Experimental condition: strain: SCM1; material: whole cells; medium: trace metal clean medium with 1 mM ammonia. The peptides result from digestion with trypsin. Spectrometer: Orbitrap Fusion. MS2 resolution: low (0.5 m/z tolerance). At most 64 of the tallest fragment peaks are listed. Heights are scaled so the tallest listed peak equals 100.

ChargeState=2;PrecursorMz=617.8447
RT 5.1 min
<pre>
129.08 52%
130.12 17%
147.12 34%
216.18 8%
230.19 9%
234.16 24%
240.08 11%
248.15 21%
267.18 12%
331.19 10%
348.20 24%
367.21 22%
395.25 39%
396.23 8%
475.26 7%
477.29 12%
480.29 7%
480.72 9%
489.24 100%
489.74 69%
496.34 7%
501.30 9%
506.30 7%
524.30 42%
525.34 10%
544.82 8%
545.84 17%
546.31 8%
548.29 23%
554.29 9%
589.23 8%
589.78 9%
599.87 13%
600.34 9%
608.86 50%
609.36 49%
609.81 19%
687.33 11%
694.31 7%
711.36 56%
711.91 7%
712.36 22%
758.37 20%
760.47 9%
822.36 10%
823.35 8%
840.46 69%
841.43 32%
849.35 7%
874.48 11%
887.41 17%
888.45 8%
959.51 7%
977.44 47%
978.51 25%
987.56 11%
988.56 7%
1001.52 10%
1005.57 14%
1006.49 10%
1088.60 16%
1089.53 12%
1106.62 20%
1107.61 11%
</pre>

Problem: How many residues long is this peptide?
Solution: 11 residues long.

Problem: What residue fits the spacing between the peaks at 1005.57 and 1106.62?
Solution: The spacing comes out at 101.05. That corresponds to threonine (T), residue mass 101.05.

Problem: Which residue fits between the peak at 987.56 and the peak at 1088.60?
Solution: The difference is 101.04, which corresponds to threonine (T), residue mass 101.05.

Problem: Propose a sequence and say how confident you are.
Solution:
1. KTSSAHVYITK (99%)

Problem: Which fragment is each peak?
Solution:
| m/z | ion |
|---|---|
| 129.08 | y1-H2O |
| 147.12 | y1 |
| 230.19 | b2 |
| 248.15 | y2 |
| 475.26 | b5 |
| 506.30 | y4-H2O |
| 524.30 | y4 |
| 525.34 | y4+i |
| 544.82 | b10(2+) or y10-H2O(2+) |
| 608.86 | precursor-H2O(2+) |
| 694.31 | b7-NH3 |
| 711.36 | b7 |
| 760.47 | y6 |
| 874.48 | b8 |
| 959.51 | a9 |
| 987.56 | b9 |
| 1005.57 | y9 |
| 1006.49 | y9+i |
| 1088.60 | b10 |
| 1106.62 | y10 |
| 1107.61 | y10+i |

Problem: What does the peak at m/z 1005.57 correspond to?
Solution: m/z 1005.57 is assigned as y9, that is, the last 9 residues (SSAHVYITK), charge 1+.

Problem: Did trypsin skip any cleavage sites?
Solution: Yes; the enzyme missed 1, after K1.

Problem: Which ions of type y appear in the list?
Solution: y1, y2, y4, y6, y9 and y10.